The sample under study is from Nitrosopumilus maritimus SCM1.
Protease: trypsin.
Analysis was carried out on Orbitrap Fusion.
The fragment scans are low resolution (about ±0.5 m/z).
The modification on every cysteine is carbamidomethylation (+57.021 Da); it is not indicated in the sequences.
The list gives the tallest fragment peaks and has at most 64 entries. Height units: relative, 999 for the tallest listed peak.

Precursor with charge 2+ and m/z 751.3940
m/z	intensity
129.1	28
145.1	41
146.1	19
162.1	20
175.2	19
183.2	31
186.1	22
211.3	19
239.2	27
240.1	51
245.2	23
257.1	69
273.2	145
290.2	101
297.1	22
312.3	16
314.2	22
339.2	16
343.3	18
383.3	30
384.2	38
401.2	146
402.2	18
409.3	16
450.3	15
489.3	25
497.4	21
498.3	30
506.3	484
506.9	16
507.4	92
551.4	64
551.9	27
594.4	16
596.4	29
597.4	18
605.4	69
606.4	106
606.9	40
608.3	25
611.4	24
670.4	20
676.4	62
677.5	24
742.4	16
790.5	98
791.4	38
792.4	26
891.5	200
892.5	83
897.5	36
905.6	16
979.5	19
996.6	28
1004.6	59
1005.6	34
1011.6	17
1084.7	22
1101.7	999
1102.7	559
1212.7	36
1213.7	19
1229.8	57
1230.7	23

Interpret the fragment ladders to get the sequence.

The precursor appears at m/z 751.3940 with charge 2+; its neutral mass is 1500.773 Da.

Reading the y ions from the C-terminus, with water plus a proton (19.018) as the start:
y1 175.2: +156.2 = R
y3 409.3: +234.1 = a gap, perhaps A + Y, or F + S, or H + P, or M(+15.99) + S
y4 506.3: +97.0 = P
y5 605.4: +99.1 = V
y6 676.4: +71.0 = A
y7 790.5: +114.1 = N
y8 891.5: +101.0 = T
y9 1004.6: +113.1 = L/I
y10 1101.7: +97.1 = P
y11 1229.8: +128.1 = K/Q
Remaining mass between the last y ion and MH+: 272.0 = an unassigned stretch

b-ion series, N-terminus onward, starting at 1.007 (a proton):
b2 145.1: +144.1 = a gap, perhaps G + S
b3 273.2: +128.1 = K/Q
b4 401.2: +128.0 = K/Q
b5 498.3: +97.1 = P
b6 611.4: +113.1 = L/I
b? 897.5: +286.1 = an unassigned stretch
b? 996.6: +99.1 = V

Partial sequence: <gap 144.1>(K/Q)(K/Q)PLTNAVP<gap 234.1>R. Each L may be isoleucine.

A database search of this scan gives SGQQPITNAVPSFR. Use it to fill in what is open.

144.1 = SG (calculated 144.053)
234.1 = SF (calculated 234.100)
Whole peptide: calculated 1500.768 Da, measured 1500.773.

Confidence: confident
Explained peaks: 175.2 (y1) | 409.3 (y3) | 506.3 (y4) | 605.4 (y5) | 676.4 (y6) | 790.5 (y7) | 891.5 (y8) | 1004.6 (y9) | 1101.7 (y10) | 551.4 (y10²⁺) | 1229.8 (y11) | 145.1 (b2) | 273.2 (b3) | 401.2 (b4) | 498.3 (b5) | 611.4 (b6) | 897.5 (b9) | 996.6 (b10) | 489.3 (y4-NH3) | 1212.7 (y11-NH3) | 606.4 (y11-H2O²⁺) | 383.3 (b4-H2O) | 384.2 (b4-NH3) | 979.5 (b10-NH3) | 245.2 (a3) | 402.2 (b4+i) | 677.5 (y6+i) | 791.4 (y7+i) | 892.5 (y8+i) | 1005.6 (y9+i) | 1102.7 (y10+i) | 1213.7 (y11-NH3+i) | 1230.7 (y11+i)